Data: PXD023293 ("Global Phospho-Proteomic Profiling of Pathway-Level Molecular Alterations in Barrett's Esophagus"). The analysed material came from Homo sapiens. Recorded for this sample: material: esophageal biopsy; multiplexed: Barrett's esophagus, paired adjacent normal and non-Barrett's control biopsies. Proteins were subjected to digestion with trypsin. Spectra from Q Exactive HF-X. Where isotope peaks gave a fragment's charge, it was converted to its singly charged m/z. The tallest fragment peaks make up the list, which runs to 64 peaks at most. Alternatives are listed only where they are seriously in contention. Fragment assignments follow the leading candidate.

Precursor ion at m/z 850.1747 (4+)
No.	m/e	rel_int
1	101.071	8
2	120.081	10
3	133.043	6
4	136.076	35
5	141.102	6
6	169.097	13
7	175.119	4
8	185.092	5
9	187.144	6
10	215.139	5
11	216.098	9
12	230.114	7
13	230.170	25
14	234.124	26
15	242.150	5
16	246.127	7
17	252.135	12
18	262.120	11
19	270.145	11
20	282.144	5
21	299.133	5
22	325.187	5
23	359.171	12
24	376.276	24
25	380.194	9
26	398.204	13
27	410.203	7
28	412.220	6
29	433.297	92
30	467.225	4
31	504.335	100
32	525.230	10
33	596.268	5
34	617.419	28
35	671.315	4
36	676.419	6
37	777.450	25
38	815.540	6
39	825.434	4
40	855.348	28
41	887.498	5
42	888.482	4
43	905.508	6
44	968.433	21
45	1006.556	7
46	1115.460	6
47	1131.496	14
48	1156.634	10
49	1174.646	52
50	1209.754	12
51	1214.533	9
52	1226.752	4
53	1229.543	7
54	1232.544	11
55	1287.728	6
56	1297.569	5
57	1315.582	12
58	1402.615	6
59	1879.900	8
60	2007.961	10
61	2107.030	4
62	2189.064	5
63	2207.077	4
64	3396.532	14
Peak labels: y1 +K(+229.16) at 376.276; y2 +G at 433.297; y3 +A at 504.335; y4 +L at 617.419; y5 +C(+57.02) at 777.450; y6 +Q at 905.508; y7 +T at 1006.556; y9 +PA at 1174.646; y10 +L at 1287.728; b2 +NF at 262.120; b3 +P at 359.171; b6 +PSQ at 671.315; b12 at 1229.543; y6-NH3 at 888.482; y9-H2O at 1156.634; a2 at 234.124; internal-PA-CO at 141.102; internal-PA at 169.097; internal-PS at 185.092; internal-LT-CO at 187.144; internal-LT at 215.139; internal-SQ at 216.098; internal-TQ at 230.114; internal-QL at 242.150; internal-PAT-H2O at 252.135; internal-PAT at 270.145; internal-PPS at 282.144; internal-PATQ at 398.204; internal-PPSQ at 410.203; internal-PPSQD at 525.230; internal-PPSQDA at 596.268; imm Q at 101.071; imm F at 120.081; imm C(cam) at 133.043; imm Y at 136.076; intact tag at 230.170
ID: NFPPSQDASGDLYTTSSQLTLPATQC(+57.02)LAGK(+229.16) - 90%
PTMs: carbamidomethylation on C26 and a TMT 6/10/11-plex tag on K30
Monoisotopic mass: 3396.6710 Da
Precursor error: -0.4 ppm
Matched intensity: 72%
Source protein: Immunoglobulin heavy constant alpha 1 (IGHA1, P01876)
Location: 52-81
Measured neutral mass: 3396.670 Da
Residues the ladder does not order: N1-F2, P4-Q6, D7-L12, Y13-T20, P22-A23